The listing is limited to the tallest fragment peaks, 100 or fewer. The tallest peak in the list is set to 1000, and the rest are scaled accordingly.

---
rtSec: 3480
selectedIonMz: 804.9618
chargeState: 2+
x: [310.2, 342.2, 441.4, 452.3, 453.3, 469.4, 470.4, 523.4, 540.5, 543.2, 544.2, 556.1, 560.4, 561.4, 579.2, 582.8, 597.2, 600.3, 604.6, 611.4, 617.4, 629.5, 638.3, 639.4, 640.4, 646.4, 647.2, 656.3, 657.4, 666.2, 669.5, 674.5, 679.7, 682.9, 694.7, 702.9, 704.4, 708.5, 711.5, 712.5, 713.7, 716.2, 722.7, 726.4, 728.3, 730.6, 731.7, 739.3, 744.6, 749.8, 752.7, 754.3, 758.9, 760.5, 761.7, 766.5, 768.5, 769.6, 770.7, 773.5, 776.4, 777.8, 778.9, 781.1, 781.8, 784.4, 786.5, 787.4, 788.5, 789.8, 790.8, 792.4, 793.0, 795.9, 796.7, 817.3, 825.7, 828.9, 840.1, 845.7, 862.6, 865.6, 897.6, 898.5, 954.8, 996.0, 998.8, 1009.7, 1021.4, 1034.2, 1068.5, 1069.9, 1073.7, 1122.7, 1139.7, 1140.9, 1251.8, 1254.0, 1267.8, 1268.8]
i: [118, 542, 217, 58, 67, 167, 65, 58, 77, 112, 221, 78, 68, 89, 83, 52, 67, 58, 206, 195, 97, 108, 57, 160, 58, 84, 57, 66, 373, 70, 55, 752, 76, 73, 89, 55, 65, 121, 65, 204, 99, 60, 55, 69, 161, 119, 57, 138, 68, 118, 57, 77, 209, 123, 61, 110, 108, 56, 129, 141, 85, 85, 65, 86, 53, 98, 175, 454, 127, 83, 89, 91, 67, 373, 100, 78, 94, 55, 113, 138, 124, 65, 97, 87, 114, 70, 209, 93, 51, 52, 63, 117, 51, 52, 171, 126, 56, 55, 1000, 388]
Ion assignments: 1267.8 (b12) | 342.2 (y3) | 1268.8 (b12 isotope) | 795.9 (prec-H2O++) | 441.4 (a4) | 998.8 (y9) | 712.5 (b7) | 611.4 (b6) | 1139.7 (b11) | 469.4 (b4) | 1069.9 (y10) | 954.8 (b9) | 766.5 (y7-H2O) | 713.7 (b7 isotope) | 784.4 (y7) | 897.6 (y8) | 825.7 (b8) | 694.7 (b7-H2O) | 540.5 (b5) | 453.3 (y4-NH3)
First choice: NKIIAATIENAQPIL
Conf.: confident
Mods: none | Chemical formula: C72H125N19O22 | Calculated mass: 1607.9247 Da | Error: -9.7 ppm | Share of listed intensity explained: 34% | Bond coverage: 8 of 14 | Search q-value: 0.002 | From protein: Keratin, type I cytoskeletal 16 (KRT16, P08779) | Protein positions: 176-190 | Species: Homo sapiens | Specificity: one end was not made by the enzyme | Stretches of unproven order: N1-I4, N10-A11, P13-L15

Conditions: Organism of origin: Homo sapiens. Digestion was done with trypsin. Acquisition: CID on LTQ Orbitrap Velos. Low-resolution MS/MS; allow 0.5 m/z on fragment masses.